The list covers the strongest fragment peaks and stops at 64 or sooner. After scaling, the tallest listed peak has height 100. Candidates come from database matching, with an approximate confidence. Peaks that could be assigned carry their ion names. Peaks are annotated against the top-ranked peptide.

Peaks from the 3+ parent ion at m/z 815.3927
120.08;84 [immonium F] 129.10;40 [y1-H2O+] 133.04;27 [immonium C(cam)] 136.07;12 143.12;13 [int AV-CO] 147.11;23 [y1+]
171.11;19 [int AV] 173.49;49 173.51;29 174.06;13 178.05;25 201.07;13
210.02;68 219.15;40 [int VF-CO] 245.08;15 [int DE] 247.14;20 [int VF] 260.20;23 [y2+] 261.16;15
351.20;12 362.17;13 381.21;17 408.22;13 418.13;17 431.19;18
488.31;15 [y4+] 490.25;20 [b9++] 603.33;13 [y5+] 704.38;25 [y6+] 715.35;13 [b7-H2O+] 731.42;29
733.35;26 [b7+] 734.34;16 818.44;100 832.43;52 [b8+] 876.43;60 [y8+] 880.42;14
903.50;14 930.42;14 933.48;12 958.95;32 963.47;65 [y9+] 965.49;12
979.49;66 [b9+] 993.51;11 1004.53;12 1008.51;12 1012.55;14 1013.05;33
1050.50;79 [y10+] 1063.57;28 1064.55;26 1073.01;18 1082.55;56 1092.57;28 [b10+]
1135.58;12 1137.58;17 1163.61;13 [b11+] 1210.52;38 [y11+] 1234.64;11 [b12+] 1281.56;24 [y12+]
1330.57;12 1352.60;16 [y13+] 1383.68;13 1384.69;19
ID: VKFDDGAVFLAAC(cam)SSGDTDEVLK [0.99]
Theoretical neutral mass: 2443.1577 Da | Explained intensity: 51% | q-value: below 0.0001 | Measured neutral mass: 2443.156 Da | Order not shown by the fragments: V1-A7, G16-D17, E20-V21

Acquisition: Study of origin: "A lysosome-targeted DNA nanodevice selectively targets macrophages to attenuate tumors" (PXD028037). The sample was taken from Mus musculus. The sample was digested using trypsin. How were the spectra acquired? On Orbitrap Fusion Lumos, using HCD.